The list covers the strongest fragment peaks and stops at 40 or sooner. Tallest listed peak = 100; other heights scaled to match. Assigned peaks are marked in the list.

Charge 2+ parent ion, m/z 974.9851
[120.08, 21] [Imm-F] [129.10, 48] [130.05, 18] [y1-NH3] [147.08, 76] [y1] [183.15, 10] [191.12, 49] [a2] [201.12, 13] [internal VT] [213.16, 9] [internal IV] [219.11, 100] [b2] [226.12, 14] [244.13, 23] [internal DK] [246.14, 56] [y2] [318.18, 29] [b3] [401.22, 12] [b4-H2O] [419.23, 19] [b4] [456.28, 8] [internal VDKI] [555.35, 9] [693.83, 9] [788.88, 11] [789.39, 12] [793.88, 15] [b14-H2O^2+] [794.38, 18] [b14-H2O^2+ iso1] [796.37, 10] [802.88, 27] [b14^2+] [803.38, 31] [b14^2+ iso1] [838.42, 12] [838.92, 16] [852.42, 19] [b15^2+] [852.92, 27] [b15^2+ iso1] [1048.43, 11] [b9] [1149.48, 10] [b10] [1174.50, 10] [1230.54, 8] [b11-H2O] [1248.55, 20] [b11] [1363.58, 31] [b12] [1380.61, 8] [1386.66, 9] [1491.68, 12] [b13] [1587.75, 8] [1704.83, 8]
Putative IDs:
1) AFVTFDDHDTVDKIVVQ, probability 99%
Molecular formula: C88H133N21O29
Monoisotopic mass: 1947.9578 Da
Error: -1.1 ppm
Intensity explained: 77%
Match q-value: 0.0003
Protein: Heterogeneous nuclear ribonucleoprotein A3 (HNRNPA3, P51991)
Cleavage: one end was not made by the enzyme
Residues the ladder does not order: A1-F2, F5-D9

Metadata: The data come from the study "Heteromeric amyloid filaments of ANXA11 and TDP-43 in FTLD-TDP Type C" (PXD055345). Species of origin: Homo sapiens. Protease for the digest: chymotrypsin. Note that the data were acquired on Q Exactive Plus with HCD fragmentation.